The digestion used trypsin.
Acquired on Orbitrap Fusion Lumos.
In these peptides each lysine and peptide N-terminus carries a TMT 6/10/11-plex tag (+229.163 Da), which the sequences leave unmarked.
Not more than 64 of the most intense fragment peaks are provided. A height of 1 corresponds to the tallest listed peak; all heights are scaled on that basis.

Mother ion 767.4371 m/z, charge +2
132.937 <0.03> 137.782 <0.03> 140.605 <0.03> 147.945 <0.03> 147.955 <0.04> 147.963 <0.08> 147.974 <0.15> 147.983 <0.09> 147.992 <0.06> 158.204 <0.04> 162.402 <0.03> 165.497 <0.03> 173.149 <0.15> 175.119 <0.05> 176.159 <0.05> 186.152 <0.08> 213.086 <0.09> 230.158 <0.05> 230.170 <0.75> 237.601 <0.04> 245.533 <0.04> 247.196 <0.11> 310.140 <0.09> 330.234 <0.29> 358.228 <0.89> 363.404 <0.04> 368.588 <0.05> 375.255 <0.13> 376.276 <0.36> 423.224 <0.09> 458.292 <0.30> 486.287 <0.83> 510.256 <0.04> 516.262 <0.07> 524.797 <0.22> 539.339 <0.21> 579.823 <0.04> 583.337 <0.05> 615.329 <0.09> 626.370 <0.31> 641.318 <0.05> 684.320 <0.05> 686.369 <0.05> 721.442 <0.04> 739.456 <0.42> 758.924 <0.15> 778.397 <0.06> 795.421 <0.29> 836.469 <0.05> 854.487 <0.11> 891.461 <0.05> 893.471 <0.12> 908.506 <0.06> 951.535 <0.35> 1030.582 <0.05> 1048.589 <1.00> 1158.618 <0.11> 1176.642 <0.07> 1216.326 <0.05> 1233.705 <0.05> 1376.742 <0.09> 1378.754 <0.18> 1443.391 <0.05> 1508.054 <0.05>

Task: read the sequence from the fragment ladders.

The precursor appears at m/z 767.4371 with charge 2+; its neutral mass is 1532.860 Da.

In the y series, reading runs from the C-terminus and begins at water plus a proton (19.018):
y1 376.276: +357.258 = K(+229.16)
y2 539.339: +163.063 = Y
y3 626.370: +87.031 = S
y4 739.456: +113.086 = L/I
y5 854.487: +115.031 = D
y6 951.535: +97.048 = P
y7 1048.589: +97.054 = P
y8 1176.642: +128.053 = Q
Taking the last y ion from MH+ leaves 357.22 = Q with the terminal +229.16

Starting from a proton (1.007), the b series reads from the N-terminus:
b1 358.228: +357.221 = Q with the terminal +229.16
b2 486.287: +128.059 = Q
b3 583.337: +97.050 = P
b5 795.421: +212.084 = a gap that could be D + P
b6 908.506: +113.085 = L/I
From the last b ion up to MH+ less water: 607.35 = residues left unassigned

Record: peptide QQPPDISYK, matched; mass 1532.860 Da, calculated. The steps do not tell L from I, so the letters chosen there are not shown by the ladders.

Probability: 0.99
Peaks accounted for: 1048.589 y7, 358.228 b1, 486.287 b2, 230.170 cleaved tag, 739.456 y4, 376.276 y1, 951.535 y6, 626.370 y3, 458.292 a2, 330.234 a1, 795.421 b5, 524.797 y7++, 539.339 y2, 758.924 prec-NH3++, 854.487 y5, 310.140 internal PPD, 213.086 internal PD, 423.224 internal PPDI, 1176.642 y8, 908.506 b6, 778.397 b5-NH3, 583.337 b3, 1030.582 y7-H2O, 836.469 y5-H2O, 579.823 y8-H2O++, 721.442 y4-H2O, 510.256 internal PPDIS